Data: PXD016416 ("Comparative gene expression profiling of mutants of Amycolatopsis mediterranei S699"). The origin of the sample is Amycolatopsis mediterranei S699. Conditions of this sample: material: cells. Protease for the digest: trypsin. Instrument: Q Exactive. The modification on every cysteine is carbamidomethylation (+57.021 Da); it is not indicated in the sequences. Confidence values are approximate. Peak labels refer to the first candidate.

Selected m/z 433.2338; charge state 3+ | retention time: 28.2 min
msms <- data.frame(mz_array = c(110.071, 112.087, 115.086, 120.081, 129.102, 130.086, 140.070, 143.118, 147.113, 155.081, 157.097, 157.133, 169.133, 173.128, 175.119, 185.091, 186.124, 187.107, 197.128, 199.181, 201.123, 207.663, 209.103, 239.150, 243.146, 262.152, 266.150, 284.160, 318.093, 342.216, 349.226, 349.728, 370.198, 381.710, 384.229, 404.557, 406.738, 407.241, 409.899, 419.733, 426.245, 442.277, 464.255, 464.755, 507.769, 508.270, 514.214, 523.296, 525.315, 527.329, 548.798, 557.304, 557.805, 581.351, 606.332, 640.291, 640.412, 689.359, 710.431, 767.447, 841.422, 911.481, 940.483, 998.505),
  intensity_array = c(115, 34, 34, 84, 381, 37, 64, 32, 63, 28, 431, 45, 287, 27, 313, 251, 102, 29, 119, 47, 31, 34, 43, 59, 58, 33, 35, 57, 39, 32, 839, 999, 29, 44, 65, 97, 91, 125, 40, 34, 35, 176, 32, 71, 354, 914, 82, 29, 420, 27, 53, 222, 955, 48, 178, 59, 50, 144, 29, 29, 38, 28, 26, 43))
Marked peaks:
- 175.119: y1 +R
- 442.277: y4 +PAV
- 349.226: y6²⁺ +VR
- 406.738: y7²⁺ +D
- 464.255: y8²⁺ +D
- 507.769: y9²⁺ +S
- 557.304: y10²⁺ +V
- 185.091: b2 +SP
- 284.160: b3 +V
- 581.351: y5-NH3
- 266.150: b3-H2O
- 157.097: a2
- 318.093: SDD internal
- 514.214: PVSDD internal
- 112.087: immonium R-NH3
Possible sequences:
* SPVSDDVRPAVR: 0.99
Theoretical neutral mass: 1296.6786 Da
Backbone bonds with an ion: 7 of 11
Organism: Amycolatopsis mediterranei
Order not fixed by the main ion series: S1-P2, V7-R8, P9-V11